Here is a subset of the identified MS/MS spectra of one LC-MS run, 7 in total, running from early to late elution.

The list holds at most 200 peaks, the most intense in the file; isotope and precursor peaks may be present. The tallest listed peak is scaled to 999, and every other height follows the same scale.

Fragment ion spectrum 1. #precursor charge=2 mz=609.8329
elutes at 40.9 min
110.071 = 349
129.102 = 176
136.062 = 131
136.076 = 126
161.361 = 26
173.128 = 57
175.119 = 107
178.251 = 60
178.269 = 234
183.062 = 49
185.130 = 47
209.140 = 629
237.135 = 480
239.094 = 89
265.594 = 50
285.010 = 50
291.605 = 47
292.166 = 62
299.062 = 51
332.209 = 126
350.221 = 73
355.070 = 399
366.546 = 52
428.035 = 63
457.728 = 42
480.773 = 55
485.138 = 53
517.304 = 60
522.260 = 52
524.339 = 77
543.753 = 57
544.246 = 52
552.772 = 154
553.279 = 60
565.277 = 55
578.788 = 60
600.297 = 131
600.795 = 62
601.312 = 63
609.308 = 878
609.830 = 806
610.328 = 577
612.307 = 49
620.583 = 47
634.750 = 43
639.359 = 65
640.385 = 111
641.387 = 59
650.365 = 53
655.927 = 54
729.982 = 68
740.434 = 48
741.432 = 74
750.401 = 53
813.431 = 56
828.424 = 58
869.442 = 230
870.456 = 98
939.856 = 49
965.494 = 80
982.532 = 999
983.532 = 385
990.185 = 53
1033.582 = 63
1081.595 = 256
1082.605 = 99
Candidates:
1. HVLTEDIVHR 99%
Precursor mass error: -0.3 ppm
Ions assigned: 110.071 = H immonium, 175.119 = y1, 209.140 = a2, 237.135 = b2, 332.209 = b3-18, 350.221 = b3, 524.339 = y4, 601.312 = precursor-17^2+, 609.830 = precursor^2+, 610.328 = precursor^2+ isotope, 639.359 = y5, 750.401 = y6-18, 869.442 = y7, 965.494 = y8-17, 982.532 = y8, 983.532 = y8 isotope, 1081.595 = y9, 1082.605 = y9 isotope

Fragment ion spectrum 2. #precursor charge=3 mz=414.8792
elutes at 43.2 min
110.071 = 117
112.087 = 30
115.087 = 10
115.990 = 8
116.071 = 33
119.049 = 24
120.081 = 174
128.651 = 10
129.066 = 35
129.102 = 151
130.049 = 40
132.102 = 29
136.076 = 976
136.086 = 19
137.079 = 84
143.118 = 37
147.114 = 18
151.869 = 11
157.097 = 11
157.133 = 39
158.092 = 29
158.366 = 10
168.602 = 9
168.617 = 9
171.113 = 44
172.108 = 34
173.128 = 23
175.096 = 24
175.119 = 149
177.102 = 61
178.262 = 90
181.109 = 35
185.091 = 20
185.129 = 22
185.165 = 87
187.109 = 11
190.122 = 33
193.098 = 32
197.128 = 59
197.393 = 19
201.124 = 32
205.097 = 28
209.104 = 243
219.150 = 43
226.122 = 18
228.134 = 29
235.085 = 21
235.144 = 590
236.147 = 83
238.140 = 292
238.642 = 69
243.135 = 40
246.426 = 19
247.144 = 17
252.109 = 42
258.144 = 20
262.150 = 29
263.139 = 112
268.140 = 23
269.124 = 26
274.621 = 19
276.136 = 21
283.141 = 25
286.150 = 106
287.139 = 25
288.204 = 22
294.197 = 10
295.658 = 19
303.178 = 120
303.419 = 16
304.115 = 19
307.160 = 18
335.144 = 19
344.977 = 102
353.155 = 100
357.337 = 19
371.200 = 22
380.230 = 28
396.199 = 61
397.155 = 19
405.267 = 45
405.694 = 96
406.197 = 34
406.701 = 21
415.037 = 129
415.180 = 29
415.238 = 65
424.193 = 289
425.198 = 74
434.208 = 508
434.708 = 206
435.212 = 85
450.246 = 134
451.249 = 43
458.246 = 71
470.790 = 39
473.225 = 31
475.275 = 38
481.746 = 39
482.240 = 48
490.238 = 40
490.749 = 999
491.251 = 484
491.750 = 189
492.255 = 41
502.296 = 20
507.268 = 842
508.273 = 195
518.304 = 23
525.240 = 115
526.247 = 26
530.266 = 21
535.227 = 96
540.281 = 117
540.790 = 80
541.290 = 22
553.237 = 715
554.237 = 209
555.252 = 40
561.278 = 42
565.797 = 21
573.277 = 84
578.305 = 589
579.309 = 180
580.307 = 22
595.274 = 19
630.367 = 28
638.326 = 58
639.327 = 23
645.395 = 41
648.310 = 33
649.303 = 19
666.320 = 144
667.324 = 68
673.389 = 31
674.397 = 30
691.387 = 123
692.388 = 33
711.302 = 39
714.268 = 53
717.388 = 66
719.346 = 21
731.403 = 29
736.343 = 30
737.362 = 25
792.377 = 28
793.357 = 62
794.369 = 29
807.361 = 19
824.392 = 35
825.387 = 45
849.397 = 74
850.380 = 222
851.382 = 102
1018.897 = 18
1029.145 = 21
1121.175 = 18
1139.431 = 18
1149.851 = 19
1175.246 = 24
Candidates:
1. YVIGGYDGRSR 99%
Precursor mass error: +0.4 ppm
Ions assigned: 112.087 = R-17 immonium, 136.076 = Y immonium, 137.079 = Y immonium isotope, 143.118 = internal IG-28, 158.092 = y1-17, 171.113 = internal IG, 175.119 = y1, 228.134 = internal IGG, 235.144 = a2, 236.147 = a2 isotope, 238.140 = y4^2+, 238.642 = y4^2+ isotope, 262.150 = y2, 263.139 = b2, 287.139 = y5-17^2+, 295.658 = y5^2+, 405.694 = y7^2+, 406.197 = y7^2+ isotope, 406.701 = y7^2+ 2nd isotope, 434.208 = y8^2+, 434.708 = y8^2+ isotope, 435.212 = y8^2+ 2nd isotope, 458.246 = y4-17, 475.275 = y4, 481.746 = y9-18^2+, 482.240 = b9-18^2+, 490.749 = y9^2+, 491.251 = y9^2+ isotope, 491.750 = y9^2+ 2nd isotope, 492.255 = y9^2+ 3rd isotope, 540.281 = y10^2+, 573.277 = y5-17, 736.343 = y6-17, 792.377 = y7-18, 793.357 = y7-17, 807.361 = b8-18, 825.387 = b8, 849.397 = y8-18, 850.380 = y8-17, 851.382 = y8-17 isotope

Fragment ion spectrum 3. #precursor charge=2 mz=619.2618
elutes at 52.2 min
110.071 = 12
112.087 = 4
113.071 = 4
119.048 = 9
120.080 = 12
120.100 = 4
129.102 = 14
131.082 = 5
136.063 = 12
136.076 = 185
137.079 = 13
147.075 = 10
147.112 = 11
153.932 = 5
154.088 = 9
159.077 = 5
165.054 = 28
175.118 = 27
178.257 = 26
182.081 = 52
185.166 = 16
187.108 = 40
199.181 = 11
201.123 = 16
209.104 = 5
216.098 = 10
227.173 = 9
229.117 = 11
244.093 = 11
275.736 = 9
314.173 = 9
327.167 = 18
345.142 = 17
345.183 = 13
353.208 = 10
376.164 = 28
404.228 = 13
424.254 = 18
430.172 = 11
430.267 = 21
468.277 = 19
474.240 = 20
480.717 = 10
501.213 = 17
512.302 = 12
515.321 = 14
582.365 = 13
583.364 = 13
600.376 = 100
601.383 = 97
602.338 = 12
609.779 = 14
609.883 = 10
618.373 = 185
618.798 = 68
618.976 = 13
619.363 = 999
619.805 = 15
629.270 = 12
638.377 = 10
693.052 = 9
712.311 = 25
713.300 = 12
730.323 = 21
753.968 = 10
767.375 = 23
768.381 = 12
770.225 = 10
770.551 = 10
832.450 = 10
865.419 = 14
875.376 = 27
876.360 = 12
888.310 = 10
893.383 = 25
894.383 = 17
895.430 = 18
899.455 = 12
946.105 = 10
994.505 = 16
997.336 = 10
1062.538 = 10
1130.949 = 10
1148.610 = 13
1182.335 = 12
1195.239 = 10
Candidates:
1. YEHAQTYYY 99%
Precursor mass error: +0.2 ppm
Ions assigned: 110.071 = H immonium, 136.076 = Y immonium, 137.079 = Y immonium isotope, 182.081 = y1, 345.142 = y2, 430.172 = b3, 501.213 = b4, 629.270 = b5, 712.311 = b6-18, 713.300 = b6-17, 730.323 = b6, 875.376 = b7-18, 876.360 = b7-17, 893.383 = b7, 894.383 = b7 isotope

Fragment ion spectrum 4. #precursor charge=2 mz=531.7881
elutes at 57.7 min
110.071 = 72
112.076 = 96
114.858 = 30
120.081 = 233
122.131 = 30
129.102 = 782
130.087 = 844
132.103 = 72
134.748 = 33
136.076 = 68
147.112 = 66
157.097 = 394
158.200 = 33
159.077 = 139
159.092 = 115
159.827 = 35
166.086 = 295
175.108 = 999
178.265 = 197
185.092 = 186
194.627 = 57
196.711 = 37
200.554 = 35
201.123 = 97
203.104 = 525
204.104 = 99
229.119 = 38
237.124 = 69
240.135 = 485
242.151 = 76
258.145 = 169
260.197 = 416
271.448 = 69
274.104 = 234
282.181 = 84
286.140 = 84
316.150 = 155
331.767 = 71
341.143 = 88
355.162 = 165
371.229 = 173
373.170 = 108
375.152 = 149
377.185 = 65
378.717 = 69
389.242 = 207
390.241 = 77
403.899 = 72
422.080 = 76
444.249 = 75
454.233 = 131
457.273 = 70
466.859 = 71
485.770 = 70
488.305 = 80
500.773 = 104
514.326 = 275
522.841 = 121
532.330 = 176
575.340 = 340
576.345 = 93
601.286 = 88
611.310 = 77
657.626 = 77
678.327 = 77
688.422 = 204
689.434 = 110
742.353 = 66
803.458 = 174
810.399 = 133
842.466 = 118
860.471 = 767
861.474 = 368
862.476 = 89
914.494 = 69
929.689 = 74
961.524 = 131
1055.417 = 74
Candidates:
1. TTGDISVEKL 99%
Precursor mass error: +1.1 ppm
Ions assigned: 132.103 = y1, 175.108 = a2, 185.092 = b2-18, 203.104 = b2, 260.197 = y2, 274.104 = internal TGD, 286.140 = internal GDI, 316.150 = internal DIS, 371.229 = y3-18, 373.170 = internal GDIS, 375.152 = b4, 389.242 = y3, 390.241 = y3 isotope, 444.249 = internal SVEK, 488.305 = y4, 575.340 = y5, 576.345 = y5 isotope, 688.422 = y6, 803.458 = y7, 842.466 = y8-18, 860.471 = y8, 861.474 = y8 isotope, 862.476 = y8 2nd isotope, 961.524 = y9

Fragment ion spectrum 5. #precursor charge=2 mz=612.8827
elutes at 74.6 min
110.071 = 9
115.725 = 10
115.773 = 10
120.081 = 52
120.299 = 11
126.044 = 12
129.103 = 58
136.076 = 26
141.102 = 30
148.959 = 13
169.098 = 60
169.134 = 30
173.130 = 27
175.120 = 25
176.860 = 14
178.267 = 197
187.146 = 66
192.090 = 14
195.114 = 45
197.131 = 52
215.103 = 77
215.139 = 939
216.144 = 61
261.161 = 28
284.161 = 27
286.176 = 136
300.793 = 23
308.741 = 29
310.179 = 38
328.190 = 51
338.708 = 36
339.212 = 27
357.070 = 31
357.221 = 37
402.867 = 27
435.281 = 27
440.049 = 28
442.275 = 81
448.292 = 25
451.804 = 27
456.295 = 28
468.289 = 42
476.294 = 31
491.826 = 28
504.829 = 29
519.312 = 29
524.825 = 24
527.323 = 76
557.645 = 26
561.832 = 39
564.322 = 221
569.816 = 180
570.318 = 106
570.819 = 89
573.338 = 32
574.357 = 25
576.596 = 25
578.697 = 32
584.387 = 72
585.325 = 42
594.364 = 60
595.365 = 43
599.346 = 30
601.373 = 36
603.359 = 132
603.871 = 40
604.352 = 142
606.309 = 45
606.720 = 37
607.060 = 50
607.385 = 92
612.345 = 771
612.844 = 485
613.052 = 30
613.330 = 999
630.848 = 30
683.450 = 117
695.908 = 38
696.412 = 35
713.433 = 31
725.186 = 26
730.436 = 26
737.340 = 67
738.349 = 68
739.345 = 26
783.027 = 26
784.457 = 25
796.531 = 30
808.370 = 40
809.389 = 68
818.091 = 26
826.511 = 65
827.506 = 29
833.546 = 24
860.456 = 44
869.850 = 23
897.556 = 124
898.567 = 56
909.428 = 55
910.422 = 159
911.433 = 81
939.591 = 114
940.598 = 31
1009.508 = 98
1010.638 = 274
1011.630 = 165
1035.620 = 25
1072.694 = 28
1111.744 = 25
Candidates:
1. [+42.0106]-ATLKEKLIAPV 99%
Precursor mass error: +1.6 ppm
Ions assigned: 197.131 = y2-18, 215.103 = b2, 215.139 = y2, 216.144 = y2 isotope, 284.161 = b5-18^2+, 286.176 = y3, 310.179 = b3-18, 328.190 = b3, 357.221 = b6^2+, 585.325 = b5, 603.871 = precursor-18^2+, 713.433 = b6, 826.511 = b7, 939.591 = b8, 940.598 = b8 isotope, 1010.638 = b9

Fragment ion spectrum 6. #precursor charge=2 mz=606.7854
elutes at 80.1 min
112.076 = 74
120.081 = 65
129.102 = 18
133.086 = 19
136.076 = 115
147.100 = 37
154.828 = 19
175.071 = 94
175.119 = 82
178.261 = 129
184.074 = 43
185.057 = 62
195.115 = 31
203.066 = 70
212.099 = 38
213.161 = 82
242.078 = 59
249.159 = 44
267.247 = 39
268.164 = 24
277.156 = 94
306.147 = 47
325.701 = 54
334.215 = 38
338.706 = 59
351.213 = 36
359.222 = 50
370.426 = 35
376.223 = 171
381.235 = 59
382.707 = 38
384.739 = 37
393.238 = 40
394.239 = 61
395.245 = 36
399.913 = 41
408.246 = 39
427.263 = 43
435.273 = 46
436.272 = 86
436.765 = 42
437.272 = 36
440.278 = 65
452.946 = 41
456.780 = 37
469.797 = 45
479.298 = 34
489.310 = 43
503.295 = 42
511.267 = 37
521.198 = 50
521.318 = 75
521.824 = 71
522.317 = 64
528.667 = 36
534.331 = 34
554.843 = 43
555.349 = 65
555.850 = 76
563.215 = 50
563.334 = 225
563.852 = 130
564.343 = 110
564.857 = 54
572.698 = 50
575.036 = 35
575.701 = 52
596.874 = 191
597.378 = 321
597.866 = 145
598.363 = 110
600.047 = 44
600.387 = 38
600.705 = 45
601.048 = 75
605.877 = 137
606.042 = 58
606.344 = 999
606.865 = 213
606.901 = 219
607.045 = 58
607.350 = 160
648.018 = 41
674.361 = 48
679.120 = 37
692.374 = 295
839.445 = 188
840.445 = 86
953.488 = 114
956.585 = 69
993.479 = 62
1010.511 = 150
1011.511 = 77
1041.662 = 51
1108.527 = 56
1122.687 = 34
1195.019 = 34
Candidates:
1. DSGNFEQFLR 99%
Precursor mass error: -0.7 ppm
Ions assigned: 120.081 = F immonium, 175.071 = a2, 175.119 = y1, 185.057 = b2-18, 203.066 = b2, 242.078 = b3-18, 435.273 = y3, 521.198 = b5, 563.334 = y4, 674.361 = y5-18, 692.374 = y5, 839.445 = y6, 840.445 = y6 isotope, 953.488 = y7, 993.479 = y8-17, 1010.511 = y8, 1011.511 = y8 isotope

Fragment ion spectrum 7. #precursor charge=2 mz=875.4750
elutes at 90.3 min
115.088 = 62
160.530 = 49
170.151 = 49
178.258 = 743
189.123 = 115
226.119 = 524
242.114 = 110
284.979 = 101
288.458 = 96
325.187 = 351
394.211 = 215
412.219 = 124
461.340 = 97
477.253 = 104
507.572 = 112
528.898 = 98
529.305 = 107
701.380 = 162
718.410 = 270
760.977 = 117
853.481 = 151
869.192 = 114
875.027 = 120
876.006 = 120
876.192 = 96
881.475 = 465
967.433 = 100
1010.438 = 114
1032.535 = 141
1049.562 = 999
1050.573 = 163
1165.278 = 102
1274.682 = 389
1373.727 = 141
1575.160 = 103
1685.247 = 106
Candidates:
1. KLEFSIYPAPQVSTAV 90%
Precursor mass error: +0.3 ppm
Ions assigned: 189.123 = y2, 226.119 = internal PQ, 325.187 = internal PQV, 412.219 = internal PQVS, 701.380 = y7, 718.410 = b6, 853.481 = a7, 881.475 = b7, 1032.535 = y10, 1049.562 = b9, 1050.573 = b9 isotope, 1274.682 = b11

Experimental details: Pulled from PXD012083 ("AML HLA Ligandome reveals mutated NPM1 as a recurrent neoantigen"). Organism: Homo sapiens. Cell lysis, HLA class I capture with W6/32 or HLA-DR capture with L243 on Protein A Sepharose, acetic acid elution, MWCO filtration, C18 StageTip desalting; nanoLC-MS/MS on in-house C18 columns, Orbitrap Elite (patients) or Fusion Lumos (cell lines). Sample conditions: clinical group: acute myeloid leukemia; extract: HLA-bound peptides (immunoprecipitation). The peptides were analyzed without enzymatic digestion. Peptide fragmentation: HCD.